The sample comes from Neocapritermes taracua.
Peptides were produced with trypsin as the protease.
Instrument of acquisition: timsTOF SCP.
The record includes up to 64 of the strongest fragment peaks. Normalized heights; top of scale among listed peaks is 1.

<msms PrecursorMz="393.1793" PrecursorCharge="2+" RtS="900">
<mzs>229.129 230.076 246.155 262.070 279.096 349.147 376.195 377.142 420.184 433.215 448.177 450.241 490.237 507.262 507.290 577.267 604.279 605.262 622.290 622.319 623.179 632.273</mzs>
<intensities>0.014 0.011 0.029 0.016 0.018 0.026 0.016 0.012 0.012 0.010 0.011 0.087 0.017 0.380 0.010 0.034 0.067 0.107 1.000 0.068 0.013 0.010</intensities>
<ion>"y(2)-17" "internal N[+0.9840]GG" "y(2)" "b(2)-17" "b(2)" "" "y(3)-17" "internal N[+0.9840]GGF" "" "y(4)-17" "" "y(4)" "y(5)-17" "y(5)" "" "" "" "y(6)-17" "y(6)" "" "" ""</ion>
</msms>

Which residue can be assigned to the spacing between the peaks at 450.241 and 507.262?
Spacing 57.021 -> glycine (G), residue mass 57.021.

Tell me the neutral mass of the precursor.
The calculation (m/z − 1.00728) × 2 returns 784.344 Da.

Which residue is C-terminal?
Arginine, R.

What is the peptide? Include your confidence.
YN[+0.9840]GGFAR
Assignment confidence: 99%

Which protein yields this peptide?
Laccase BP76 (A0A0S3AND7), residues 383 to 389.

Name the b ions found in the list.
b2.

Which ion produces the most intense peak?
The peak at m/z 622.290 is assigned to y(6), which represents the last 6 residues (NGGFAR), charge 1+.

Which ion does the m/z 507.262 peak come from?
Identity of m/z 507.262: y(5) - the last 5 residues (GGFAR), charge 1+.